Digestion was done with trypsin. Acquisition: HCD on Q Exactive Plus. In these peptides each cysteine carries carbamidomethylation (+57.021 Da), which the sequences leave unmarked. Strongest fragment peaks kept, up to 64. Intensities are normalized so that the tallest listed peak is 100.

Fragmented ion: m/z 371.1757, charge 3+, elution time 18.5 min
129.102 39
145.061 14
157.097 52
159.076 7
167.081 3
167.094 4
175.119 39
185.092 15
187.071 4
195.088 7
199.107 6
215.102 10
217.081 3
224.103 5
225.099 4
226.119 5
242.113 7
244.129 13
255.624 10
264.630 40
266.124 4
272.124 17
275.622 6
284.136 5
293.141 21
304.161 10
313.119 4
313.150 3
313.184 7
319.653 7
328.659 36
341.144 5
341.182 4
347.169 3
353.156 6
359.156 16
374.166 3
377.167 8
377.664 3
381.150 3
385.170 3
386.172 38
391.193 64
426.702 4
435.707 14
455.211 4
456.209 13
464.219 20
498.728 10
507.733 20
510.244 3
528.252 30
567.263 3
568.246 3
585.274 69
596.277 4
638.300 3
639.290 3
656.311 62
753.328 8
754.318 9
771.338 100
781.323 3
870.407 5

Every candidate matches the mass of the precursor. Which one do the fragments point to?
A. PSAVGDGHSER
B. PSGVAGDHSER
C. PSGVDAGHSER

Candidate C, PSGVDAGHSER. The number of matched b and y ions is 10 for A, 14 for B and 19 for C.

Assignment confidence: 99%
What each peak is:
m/z 145.061: internal-SG
m/z 157.097: a2
m/z 159.076: internal-DA-CO
m/z 167.081: b2-H2O
m/z 167.094: internal-GH-CO
m/z 175.119: y1
m/z 185.092: b2
m/z 187.071: internal-DA
m/z 195.088: internal-GH
m/z 215.102: internal-VD
m/z 217.081: internal-SE
m/z 224.103: b3-H2O
m/z 225.099: internal-HS
m/z 226.119: internal-SGV-H2O
m/z 242.113: b3
m/z 244.129: internal-SGV
m/z 255.624: y4-H2O++
m/z 264.630: y4++
m/z 266.124: internal-AGH
m/z 272.124: internal-GVD
m/z 284.136: y5-H2O++
m/z 293.141: y5++
m/z 304.161: y2
m/z 319.653: y6-H2O++
m/z 328.659: y6++
m/z 341.182: b4
m/z 353.156: internal-AGHS
m/z 359.156: internal-SGVD
m/z 374.166: y3-NH3
m/z 377.167: y7-H2O++
m/z 377.664: y7-NH3++
m/z 381.150: internal-DAGH
m/z 386.172: y7++
m/z 391.193: y3
m/z 426.702: y8-H2O++
m/z 435.707: y8++
m/z 455.211: y9-H2O++
m/z 456.209: b5
m/z 464.219: y9++
m/z 498.728: y10-H2O++
m/z 507.733: y10++
m/z 510.244: y4-H2O
m/z 528.252: y4
m/z 567.263: y5-H2O
m/z 568.246: y5-NH3
m/z 585.274: y5
m/z 638.300: y6-H2O
m/z 639.290: y6-NH3
m/z 656.311: y6
m/z 753.328: y7-H2O
m/z 754.318: y7-NH3
m/z 771.338: y7
m/z 870.407: y8